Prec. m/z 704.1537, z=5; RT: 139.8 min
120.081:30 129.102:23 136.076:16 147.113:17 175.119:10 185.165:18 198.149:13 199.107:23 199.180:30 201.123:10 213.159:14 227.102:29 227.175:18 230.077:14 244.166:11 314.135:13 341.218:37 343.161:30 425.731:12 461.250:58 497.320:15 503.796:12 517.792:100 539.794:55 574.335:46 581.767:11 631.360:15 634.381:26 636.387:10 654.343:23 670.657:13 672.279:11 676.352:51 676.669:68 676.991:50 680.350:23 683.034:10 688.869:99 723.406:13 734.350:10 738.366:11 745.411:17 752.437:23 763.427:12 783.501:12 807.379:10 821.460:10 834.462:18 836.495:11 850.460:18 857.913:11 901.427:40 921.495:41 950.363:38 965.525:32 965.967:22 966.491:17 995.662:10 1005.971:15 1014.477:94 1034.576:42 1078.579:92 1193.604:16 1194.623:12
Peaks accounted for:
120.081	F immonium
129.102	y1-H2O
136.076	Y immonium
147.113	y1
199.107	internal-PQ[+0.9840]-CO
199.180	internal-LL-CO
227.102	internal-PQ[+0.9840]
227.175	internal-LL
230.077	internal-ND
244.166	y2
314.135	internal-PQ[+0.9840]S
341.218	y3
343.161	internal-LND
425.731	b8 2+
461.250	b9 2+
497.320	y4
517.792	b10 2+
539.794	y9 2+
574.335	b11 2+
631.360	b12 2+
634.381	y5
672.279	internal-PQ[+0.9840]STEQ
680.350	b13-NH3 2+
688.869	b13 2+
738.366	internal-PFAEHR
745.411	b14 2+
763.427	y6
834.462	y7
850.460	b8
857.913	y14 2+
901.427	y15 2+
921.495	b9
1005.971	y17-NH3 2+
1014.477	y17 2+
1034.576	b10
1078.579	y9
1193.604	y10
Call: KPGYHAPVALLNDIPQ[+0.9840]STEQYDPFAEHRPPK
Confidence: 0.98
Error: -4.3 ppm; Protein match: Splicing factor 3B subunit 1 (SF3B1, O75533); Location: 81-111; Stretches of unproven order: K1-V8, P15-Q16, T18-Y21, P23-F24

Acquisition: In terms of species, the sample is from Homo sapiens. Recorded for this sample: run type: fraction series; strain: HEK293; material: cells; dose: 250 µg peptide; fraction: 05. Proteolysis was carried out with trypsin. The fragments were produced by HCD.